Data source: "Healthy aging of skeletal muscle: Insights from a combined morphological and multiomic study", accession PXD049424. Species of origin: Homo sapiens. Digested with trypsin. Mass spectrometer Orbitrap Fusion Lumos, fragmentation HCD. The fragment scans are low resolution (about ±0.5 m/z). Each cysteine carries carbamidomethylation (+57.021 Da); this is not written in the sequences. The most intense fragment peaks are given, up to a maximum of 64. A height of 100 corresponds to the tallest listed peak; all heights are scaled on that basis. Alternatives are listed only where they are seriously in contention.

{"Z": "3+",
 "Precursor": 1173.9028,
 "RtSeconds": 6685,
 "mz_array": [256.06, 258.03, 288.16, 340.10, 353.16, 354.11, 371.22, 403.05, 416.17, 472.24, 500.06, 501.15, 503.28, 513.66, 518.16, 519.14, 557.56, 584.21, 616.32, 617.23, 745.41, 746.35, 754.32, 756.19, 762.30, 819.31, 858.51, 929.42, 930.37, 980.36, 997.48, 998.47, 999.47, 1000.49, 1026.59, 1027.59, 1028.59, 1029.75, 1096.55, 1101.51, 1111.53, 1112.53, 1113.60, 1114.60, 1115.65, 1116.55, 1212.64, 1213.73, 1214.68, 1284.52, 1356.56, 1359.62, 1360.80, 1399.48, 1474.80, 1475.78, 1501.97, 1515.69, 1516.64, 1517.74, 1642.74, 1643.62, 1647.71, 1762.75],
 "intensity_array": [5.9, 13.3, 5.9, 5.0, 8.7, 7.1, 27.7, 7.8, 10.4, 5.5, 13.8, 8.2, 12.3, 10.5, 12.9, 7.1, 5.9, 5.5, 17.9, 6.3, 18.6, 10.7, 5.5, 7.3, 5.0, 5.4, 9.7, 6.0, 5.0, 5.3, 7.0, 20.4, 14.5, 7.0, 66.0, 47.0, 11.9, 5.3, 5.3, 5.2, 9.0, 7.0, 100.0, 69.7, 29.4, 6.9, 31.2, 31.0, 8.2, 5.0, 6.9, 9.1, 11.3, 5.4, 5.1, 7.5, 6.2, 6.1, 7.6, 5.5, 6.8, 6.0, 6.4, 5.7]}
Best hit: QELFPFGPGQGDLELEDGDDFVSPALELSGALR isolated at M+1, probability 85%; or other, probability 15%
Modified residues: none
Monoisotopic mass: 3517.6889 Da
Intensity explained: 61%
Stretches of unproven order: Q1-E2, P5-F6, P8-Q10, G11-E14, L15-D19, G30-A31, L32-R33
Marked peaks: 1113.60 = y11, 1114.60 = y11 isotope, 1026.59 = y10, 1027.59 = y10 isotope, 1212.64 = y12, 371.22 = b3, 745.41 = y7, 616.32 = y6, 258.03 = b2, 518.16 = b4, 503.28 = y5, 746.35 = y7 isotope, 513.66 = y10++, 416.17 = y4, 858.51 = y8, 1359.62 = y13, 353.16 = b3-H2O, 617.23 = y6 isotope, 1515.69 = b14, 929.42 = y9, 288.16 = y2, 819.31 = b7, 1096.55 = y11-NH3, 1101.51 = b10, 1474.80 = y14, 762.30 = b6